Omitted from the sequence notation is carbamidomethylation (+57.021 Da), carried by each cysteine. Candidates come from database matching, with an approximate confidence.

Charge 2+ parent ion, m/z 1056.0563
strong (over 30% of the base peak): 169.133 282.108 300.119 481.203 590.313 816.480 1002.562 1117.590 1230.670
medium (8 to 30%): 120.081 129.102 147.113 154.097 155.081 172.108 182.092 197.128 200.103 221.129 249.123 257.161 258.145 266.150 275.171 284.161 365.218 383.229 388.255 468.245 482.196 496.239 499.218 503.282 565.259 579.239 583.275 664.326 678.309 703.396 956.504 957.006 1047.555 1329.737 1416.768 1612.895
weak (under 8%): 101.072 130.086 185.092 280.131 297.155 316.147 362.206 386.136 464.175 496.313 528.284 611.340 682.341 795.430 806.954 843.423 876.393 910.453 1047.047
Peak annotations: 101.072: a1, 129.102: y1-H2O, 130.086: y1-NH3, 147.113: y1, 169.133: internal PV-CO, 172.108: a2, 182.092: b2-H2O, 185.092: internal PS, 197.128: internal PV, 200.103: b2, 257.161: y2-H2O, 258.145: y2-NH3, 266.150: internal PVS-H2O, 275.171: y2, 280.131: b3-NH3, 282.108: internal PSD-H2O, 284.161: internal PVS, 297.155: b3, 300.119: internal PSD, 316.147: internal LSD, 383.229: internal PVSV, 388.255: y3, 481.203: b5-H2O, 496.239: internal PSDPV, 496.313: internal PVSVL, 499.218: b5, 503.282: y4, 528.284: internal LN[Deamidated]WL, 579.239: b6-NH3, 583.275: internal PSDPVS, 590.313: y5, 611.340: internal PVSVLN[Deamidated], 678.309: b7-NH3, 703.396: y6, 806.954: y14(2+), 816.480: y7, 956.504: y17(2+), 957.006: y17(2+) isotope, 1002.562: y8, 1047.047: prec-H2O(2+), 1047.555: prec-H2O(2+) isotope, 1117.590: y9, 1230.670: y10, 1329.737: y11, 1416.768: y12, 1612.895: y14
Sequence: QAPSDPVSVLN[Deamidated]WLLSDLQK [99%]
Molecular formula: C95H151N23O31; Calculated monoisotopic mass: 2110.0946 Da; Precursor error: +1.6 ppm; Cleavages seen: 15 of 18; Source protein: A-kinase anchor protein 4 (AKAP4, Q5JQC9); Location: 102-120; Species: Homo sapiens; Neutral mass: 2110.098 Da; Residues the ladder does not order: Q1-A2, S4-D5, P6-V7

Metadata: The sample was prepared from Homo sapiens. Proteins were cut into peptides with trypsin. The spectra were recorded with HCD fragmentation.